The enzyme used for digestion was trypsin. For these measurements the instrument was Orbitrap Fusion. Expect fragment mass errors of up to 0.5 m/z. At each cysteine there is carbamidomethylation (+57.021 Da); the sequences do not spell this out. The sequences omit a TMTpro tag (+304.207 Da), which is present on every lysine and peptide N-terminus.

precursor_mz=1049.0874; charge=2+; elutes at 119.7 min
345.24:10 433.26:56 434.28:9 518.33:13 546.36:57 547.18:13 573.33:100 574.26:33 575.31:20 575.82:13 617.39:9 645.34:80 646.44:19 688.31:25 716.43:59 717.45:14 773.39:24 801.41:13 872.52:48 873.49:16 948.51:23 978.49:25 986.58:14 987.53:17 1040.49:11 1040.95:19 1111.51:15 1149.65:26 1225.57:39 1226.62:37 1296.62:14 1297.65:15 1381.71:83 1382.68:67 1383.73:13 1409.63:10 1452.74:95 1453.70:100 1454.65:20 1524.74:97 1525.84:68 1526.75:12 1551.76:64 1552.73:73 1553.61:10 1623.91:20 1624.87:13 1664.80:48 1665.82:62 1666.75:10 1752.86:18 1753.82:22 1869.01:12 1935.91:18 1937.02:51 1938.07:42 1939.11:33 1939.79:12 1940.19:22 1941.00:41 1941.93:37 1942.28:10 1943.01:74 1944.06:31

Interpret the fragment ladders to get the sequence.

The neutral mass of the precursor (m/z 1049.0874, 2+) is 2096.160 Da.

Take water plus a proton (19.018) as the start and read the y series from the C-terminus:
y? 345.24: +326.22 = perhaps Y + Y
y? 573.33: +228.09 = a gap (could be D + L/I, or E + V, or M + P, or N + N, in either order)
y? 688.31: +114.98 = D
y? 801.41: +113.10 = L/I
y? 948.51: +147.10 = F
y? 1111.51: +163.00 = Y
y? 1225.57: +114.06 = N
y? 1381.71: +156.14 = a gap (could be R, or G + V, in either order)
y? 1452.74: +71.03 = A
y? 1551.76: +99.02 = V
y? 1664.80: +113.04 = L/I
Subtract the last y ion from the whole peptide (MH+): 432.37 = Q with the terminal +304.21

b ions in order from the N-terminus, measured from a proton (1.007):
b1 433.26: +432.25 = Q with the terminal +304.21
b2 546.36: +113.10 = L/I
b3 645.34: +98.98 = V
b4 716.43: +71.09 = A
b5 773.39: +56.96 = G
b6 872.52: +99.13 = V
b7 986.58: +114.06 = N
b8 1149.65: +163.07 = Y
b9 1296.62: +146.97 = F
b11 1524.74: +228.12 = a gap (could be D + L/I, or E + V, or M + P, or N + N, in either order)
b12 1623.91: +99.17 = V
b13 1752.86: +128.95 = E
From the last b ion to the whole peptide (MH+, less water): 326.30 = perhaps Y + Y

Result: QLVAGVNYFLDVE[326.22], incomplete where a mass is shown. Each L may be isoleucine.

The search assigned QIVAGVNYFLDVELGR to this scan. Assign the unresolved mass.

Gap 326.22 -> LGR (326.207)
Total: 2096.159 Da calculated, 2096.160 Da from the precursor.

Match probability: 0.99
What each peak is:
mz,ion
345.24,y3
573.33,y5
688.31,y6
801.41,y7
948.51,y8
1111.51,y9
1225.57,y10
1381.71,y12
1452.74,y13
1551.76,y14
1664.80,y15
433.26,b1
546.36,b2
645.34,b3
716.43,b4
773.39,b5
872.52,b6
986.58,b7
1149.65,b8
1296.62,b9
1524.74,b11
1623.91,b12
1752.86,b13
518.33,a2
617.39,a3
434.28,b1 isotope
547.18,b2 isotope
574.26,y5 isotope
646.44,b3 isotope
717.45,b4 isotope
873.49,b6 isotope
1226.62,y10 isotope
1382.68,y12 isotope
1453.70,y13 isotope
1525.84,b11 isotope
1552.73,y14 isotope
1624.87,b12 isotope
1665.82,y15 isotope
1753.82,b13 isotope